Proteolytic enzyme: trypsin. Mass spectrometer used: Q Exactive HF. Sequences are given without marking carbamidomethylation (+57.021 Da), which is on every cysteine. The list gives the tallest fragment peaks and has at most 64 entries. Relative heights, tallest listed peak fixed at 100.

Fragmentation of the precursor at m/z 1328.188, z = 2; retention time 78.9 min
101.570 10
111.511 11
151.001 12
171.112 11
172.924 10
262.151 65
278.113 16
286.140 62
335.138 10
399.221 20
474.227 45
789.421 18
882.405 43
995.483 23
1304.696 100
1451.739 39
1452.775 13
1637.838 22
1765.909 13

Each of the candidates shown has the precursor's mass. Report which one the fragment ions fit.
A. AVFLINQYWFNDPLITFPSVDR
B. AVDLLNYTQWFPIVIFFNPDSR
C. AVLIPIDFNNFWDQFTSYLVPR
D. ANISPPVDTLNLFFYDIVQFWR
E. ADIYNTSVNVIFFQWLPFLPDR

B, AVDLLNYTQWFPIVIFFNPDSR. The matched b and y ions number 1 for A, 12 for B, 1 for C, 0 for D and 0 for E.

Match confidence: 99%
Annotated peaks: y11 = 1304.696, y2 = 262.151, b3 = 286.140, y4 = 474.227, y7 = 882.405, y12 = 1451.739, y8 = 995.483, y13 = 1637.838, b4 = 399.221, b7 = 789.421, internal-NY = 278.113, y14 = 1765.909, b2 = 171.112